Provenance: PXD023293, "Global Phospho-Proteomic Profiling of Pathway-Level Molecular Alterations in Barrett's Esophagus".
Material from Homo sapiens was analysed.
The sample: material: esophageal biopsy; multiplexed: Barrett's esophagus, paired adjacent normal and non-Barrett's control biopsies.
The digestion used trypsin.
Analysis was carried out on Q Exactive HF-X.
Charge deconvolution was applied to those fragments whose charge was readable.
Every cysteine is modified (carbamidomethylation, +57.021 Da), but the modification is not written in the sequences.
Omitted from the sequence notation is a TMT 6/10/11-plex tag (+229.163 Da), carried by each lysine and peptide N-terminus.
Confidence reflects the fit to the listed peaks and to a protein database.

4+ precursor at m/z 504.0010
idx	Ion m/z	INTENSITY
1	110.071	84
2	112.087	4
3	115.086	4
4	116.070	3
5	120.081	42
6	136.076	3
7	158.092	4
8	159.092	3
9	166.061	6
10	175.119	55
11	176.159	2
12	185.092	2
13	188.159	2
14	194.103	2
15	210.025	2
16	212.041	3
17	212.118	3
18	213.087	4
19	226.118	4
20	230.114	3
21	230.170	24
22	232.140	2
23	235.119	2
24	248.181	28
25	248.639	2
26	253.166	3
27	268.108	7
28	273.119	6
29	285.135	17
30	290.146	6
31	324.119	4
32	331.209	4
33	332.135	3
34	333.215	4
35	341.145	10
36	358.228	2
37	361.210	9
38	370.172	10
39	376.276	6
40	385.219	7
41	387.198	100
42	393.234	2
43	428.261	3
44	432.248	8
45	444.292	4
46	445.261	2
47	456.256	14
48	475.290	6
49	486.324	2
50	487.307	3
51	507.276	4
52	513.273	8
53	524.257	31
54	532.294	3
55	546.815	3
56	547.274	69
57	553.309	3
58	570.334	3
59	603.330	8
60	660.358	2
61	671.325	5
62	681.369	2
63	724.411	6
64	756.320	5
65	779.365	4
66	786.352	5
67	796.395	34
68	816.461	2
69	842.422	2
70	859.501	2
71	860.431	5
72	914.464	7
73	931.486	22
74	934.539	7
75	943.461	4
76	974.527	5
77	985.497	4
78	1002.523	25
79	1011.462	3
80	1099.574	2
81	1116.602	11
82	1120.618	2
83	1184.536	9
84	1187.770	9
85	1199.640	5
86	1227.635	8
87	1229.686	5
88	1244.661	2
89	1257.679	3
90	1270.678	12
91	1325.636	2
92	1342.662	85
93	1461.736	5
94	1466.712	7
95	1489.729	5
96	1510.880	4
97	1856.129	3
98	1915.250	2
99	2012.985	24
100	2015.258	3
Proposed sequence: MADIRDAPQDFHPDR [very strong]
Mods: only the fixed ones
Chemical formula: C83[13C]4H134N25[15N]O27S
Precursor mass error: +0.6 ppm
Share of listed intensity explained: 72%
Backbone bonds with an ion: 14 of 14
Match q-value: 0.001
Protein's organism: Homo sapiens
Measured neutral mass: 2011.975 Da
Cleavage: one end was not made by the enzyme
Fragment matches: 175.12 y1 | 290.15 y2 | 387.20 y3 | 194.10 y3^2 | 524.26 y4 | 671.33 y5 | 786.35 y6 | 1011.46 y8 | 1466.71 y12 | 361.21 b1 | 432.25 b2 | 547.27 b3 | 660.36 b4 | 816.46 b5 | 931.49 b6 | 1002.52 b7 | 1099.57 b8 | 1227.64 b9 | 1342.66 b10 | 1489.73 b11 | 158.09 y1-NH3 | 273.12 y2-NH3 | 370.17 y3-NH3 | 914.46 b6-NH3 | 985.50 b7-NH3 | 1325.64 b10-NH3 | 333.22 a1 | 974.53 a7 | 1199.64 a9 | 1461.74 a11 | 2012.99 prec | 185.09 int(PD-CO) | 213.09 int(PD) | 226.12 int(PQ) | 235.12 int(HP) | 285.14 int(FH) | 341.15 int(PQD) | 385.22 int(DIR) | 456.26 int(ADIR) | 110.07 imm(H) | 112.09 imm(R-NH3) | 120.08 imm(F) | 230.17 cleaved tag